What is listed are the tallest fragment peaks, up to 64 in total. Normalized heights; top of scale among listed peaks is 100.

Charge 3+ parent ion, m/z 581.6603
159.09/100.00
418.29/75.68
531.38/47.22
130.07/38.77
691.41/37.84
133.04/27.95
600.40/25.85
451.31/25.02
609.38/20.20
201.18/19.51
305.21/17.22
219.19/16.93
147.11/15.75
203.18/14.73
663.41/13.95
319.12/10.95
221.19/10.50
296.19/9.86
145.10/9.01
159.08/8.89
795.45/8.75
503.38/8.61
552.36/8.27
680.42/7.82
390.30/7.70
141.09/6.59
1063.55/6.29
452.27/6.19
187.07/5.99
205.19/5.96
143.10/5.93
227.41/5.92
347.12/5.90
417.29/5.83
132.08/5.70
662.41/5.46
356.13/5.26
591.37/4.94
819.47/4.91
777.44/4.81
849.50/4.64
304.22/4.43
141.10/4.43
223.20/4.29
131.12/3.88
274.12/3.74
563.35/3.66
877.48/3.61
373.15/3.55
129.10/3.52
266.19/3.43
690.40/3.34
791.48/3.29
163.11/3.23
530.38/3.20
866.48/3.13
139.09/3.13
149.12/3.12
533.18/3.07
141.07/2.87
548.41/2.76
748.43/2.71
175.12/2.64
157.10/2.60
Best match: [+304.2054]-LLC[+57.0215]WADAGTK[+304.2054] (0.99)
Modified residues: an iTRAQ 8-plex tag on the N-terminus, carbamidomethylation on C3 and an iTRAQ 8-plex tag on K10
Formula: C64[13C]14H127N19[15N]2O21S
Calculated mass: 1741.9647 Da
Precursor mass error: -3.2 ppm
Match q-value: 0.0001
Precursor neutral mass: 1741.959 Da
Stretches of unproven order: none
Peak labels:
159.09: imm(W)
418.29: b1
531.38: b2
691.41: b3
133.04: imm(C(cam))
451.31: y1
609.38: y3
305.21: cleaved tag
663.41: a3
319.12: C[+57.0215]W-CO internal
296.19: y3-H2O++
159.08: GT internal
795.45: y5
503.38: a2
552.36: y2
680.42: y4
390.30: a1
1063.55: b6
187.07: AD internal
347.12: C[+57.0215]W internal
662.41: y4-H2O
591.37: y3-H2O
777.44: y5-H2O
849.50: a4
877.48: b4
373.15: WAD internal
866.48: y6
533.18: C[+57.0215]WAD internal
141.07: GT-H2O internal

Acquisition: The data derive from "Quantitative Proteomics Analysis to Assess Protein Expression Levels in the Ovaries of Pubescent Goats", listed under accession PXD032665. organism=Capra hircus. The proteins were cleaved with trypsin. Spectra from Q Exactive HF.